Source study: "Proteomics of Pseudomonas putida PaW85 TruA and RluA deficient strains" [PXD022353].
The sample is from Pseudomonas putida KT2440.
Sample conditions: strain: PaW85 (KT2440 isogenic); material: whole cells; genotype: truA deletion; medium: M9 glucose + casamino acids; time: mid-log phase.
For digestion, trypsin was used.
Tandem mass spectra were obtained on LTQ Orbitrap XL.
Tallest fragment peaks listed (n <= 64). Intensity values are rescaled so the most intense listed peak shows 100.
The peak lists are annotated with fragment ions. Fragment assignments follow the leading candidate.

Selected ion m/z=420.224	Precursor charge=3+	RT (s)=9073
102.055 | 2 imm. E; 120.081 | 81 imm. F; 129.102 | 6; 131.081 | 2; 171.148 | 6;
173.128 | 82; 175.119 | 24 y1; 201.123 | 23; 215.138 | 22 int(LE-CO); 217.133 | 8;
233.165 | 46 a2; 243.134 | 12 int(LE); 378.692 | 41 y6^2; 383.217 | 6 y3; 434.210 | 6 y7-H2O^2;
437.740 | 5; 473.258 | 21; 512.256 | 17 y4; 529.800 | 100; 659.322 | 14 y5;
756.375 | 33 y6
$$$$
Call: FILEPFEAHR
Est. probability: 50%
Next best: FLLEPFEAHR - 50%